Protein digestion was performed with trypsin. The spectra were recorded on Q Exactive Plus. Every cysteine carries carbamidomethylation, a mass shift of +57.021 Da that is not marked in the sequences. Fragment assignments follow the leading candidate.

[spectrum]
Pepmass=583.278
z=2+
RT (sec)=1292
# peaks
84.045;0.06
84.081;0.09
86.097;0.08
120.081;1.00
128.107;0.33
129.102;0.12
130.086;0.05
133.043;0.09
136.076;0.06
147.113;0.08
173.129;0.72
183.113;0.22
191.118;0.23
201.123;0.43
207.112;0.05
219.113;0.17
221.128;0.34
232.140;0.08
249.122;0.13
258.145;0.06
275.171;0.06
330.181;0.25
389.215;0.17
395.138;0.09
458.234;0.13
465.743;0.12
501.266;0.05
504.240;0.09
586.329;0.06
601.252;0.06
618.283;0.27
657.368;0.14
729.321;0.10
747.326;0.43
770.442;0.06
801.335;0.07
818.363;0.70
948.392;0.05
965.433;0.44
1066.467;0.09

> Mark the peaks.
147.113 = y1+ +K | 275.171 = y2+ +Q | 389.215 = y3+ +N | 504.240 = y4+ +D | 618.283 = y5+ +N | 747.326 = y6+ +E | 818.363 = y7+ +A | 965.433 = y8+ +F | 201.123 = b2+ +VT | 129.102 = y1-H2O+ | 130.086 = y1-NH3+ | 258.145 = y2-NH3+ | 601.252 = y5-NH3+ | 729.321 = y6-H2O+ | 801.335 = y7-NH3+ | 183.113 = b2-H2O+ | 330.181 = b3-H2O+ | 173.129 = a2+ | 191.118 = internal FA-CO | 219.113 = internal FA | 221.128 = internal TF-CO | 249.122 = internal TF | 84.045 = immonium E-H2O | 84.081 = immonium K-NH3 | 120.081 = immonium F

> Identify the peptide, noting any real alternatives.
VTFAENDNQK - 0.99

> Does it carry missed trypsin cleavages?
No.

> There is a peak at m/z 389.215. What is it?
The signal at m/z 389.215 corresponds to y3+, namely the last 3 residues (NQK), charge 1+.

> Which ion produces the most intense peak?
The signal at m/z 120.081 is annotated immonium F: the immonium ion of phenylalanine.

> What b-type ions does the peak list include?
b2.